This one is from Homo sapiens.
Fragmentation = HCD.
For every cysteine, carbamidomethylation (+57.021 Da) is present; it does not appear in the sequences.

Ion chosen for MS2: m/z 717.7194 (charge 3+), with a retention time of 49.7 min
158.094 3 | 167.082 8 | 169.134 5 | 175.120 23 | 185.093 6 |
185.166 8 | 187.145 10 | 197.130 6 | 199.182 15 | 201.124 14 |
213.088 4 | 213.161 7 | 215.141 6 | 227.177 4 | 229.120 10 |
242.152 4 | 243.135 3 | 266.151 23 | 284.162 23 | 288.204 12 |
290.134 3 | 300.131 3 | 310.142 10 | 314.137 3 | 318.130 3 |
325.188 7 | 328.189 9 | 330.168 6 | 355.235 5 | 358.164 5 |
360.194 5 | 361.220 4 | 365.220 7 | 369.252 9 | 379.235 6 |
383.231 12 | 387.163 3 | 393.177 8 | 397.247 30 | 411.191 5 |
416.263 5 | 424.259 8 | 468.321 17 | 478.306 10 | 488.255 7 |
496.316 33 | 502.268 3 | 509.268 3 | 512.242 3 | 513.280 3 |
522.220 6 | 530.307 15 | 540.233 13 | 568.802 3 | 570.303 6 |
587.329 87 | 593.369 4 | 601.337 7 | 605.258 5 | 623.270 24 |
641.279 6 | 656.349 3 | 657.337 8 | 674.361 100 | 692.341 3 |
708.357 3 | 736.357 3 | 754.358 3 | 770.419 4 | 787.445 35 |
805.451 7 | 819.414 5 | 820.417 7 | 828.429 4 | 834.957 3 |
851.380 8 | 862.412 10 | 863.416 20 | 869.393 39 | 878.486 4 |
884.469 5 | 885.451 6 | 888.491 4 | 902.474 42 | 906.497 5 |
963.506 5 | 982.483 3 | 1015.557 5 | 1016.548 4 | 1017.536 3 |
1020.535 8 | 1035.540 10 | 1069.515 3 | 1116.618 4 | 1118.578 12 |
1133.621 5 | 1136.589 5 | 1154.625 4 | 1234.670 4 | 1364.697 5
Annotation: y6 (674.361); y5 (587.329); y8 (902.474); y7 (787.445); b5 (496.316); int(PSVL) (397.247); b3 (284.162); b3-H2O (266.151); y1 (175.120); a5 (468.321); y4 (530.307); int(LS) (201.124); int(PPDTE) (540.233); y2 (288.204); b4 (383.231); b11-H2O (1118.578); b5-H2O (478.306); b10 (1035.540); int(LD) (229.120); int(PPD) (310.142); int(TL-CO) (187.145); int(VL-CO) (185.166); y6-NH3 (657.337); int(PS-H2O) (167.082); int(VL) (213.161); b8 (805.451); b4-H2O (365.220); int(PS) (185.093); y8-NH3 (885.451); y5-NH3 (570.303); int(TLD) (330.168); int(PPDTET) (641.279); int(TL) (215.141); b2 (197.130); y15-H2O++ (819.414); y3 (416.263); y9 (1015.557); b9 (906.497); a2 (169.134); y8-H2O (884.469); b13 (1364.697); a4 (355.235); int(PPDT) (411.191); b11 (1136.589); int(PD) (213.088); y7-NH3 (770.419); b9-H2O (888.491); b6 (593.369); int(QL) (242.152); int(PDT) (314.137); y1-NH3 (158.094); y6-H2O (656.349); b10-H2O (1017.536); y4-NH3 (513.280); int(SGNQ) (387.163); int(GNQ) (300.131)
Top candidate: VPSVLPPDTETLDLSGNQLR
Confidence in the match: 99%
Modified residues: none
Calculated mass: 2150.1219 Da
Matched intensity: 71%
Cleavages seen: 17 of 19
Neutral mass: 2150.136 Da
Residues whose order the peaks leave open: V1-P2, P7-D8